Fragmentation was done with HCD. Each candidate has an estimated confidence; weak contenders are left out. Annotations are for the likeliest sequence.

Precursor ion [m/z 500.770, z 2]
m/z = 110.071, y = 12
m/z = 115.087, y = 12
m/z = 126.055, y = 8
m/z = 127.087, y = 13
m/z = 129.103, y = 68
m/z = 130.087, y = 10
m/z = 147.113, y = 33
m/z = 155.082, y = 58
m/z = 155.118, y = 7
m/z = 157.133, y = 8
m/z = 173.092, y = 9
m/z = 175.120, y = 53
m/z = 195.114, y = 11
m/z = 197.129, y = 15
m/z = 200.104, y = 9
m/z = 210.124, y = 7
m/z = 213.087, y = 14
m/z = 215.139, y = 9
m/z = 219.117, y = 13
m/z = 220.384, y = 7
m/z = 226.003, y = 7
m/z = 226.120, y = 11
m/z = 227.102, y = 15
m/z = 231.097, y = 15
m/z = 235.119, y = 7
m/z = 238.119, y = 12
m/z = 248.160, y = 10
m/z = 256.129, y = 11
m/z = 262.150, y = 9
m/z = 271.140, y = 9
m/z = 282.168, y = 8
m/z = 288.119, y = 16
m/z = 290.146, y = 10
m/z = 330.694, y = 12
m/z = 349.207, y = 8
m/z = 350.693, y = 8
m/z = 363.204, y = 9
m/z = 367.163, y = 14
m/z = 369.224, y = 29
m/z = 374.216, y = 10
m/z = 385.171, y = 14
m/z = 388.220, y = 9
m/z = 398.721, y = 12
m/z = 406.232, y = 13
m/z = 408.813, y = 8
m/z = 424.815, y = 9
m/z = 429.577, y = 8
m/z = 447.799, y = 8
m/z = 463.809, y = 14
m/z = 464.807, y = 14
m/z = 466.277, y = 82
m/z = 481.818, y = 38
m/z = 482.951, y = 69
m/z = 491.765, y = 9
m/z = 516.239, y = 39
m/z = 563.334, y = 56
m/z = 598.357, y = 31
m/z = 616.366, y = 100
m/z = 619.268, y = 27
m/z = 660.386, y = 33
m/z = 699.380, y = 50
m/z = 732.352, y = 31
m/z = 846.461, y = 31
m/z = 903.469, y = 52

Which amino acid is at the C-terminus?
Residue: lysine (K).

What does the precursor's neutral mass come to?
999.525 Da. Working: subtract the proton mass 1.00728 from the m/z, then multiply by 2.

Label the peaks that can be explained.
y1 147.11
y2 248.16
y3 349.21
y4 406.23
y6 616.37
y8 846.46
y9 903.47
b2 155.08
b3 256.13
b4 385.17
y1-H2O 129.10
y1-NH3 130.09
y4-H2O 388.22
y6-H2O 598.36
b3-H2O 238.12
b4-H2O 367.16
a2 127.09
prec-H2O^2 491.77
internal GTE 288.12

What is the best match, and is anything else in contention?
1) PGTEPLGTTK [99%]

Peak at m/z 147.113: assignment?
That's y1 at m/z 147.113, in other words the last residue (K), charge 1+.

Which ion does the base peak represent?
What appears at m/z 616.366 is y6, namely the last 6 residues (PLGTTK), charge 1+.

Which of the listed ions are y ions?
y1, y2, y3, y4, y6, y8 and y9.

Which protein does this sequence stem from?
Testis-expressed protein 264 (TEX264, Q9Y6I9), residues 291 to 300.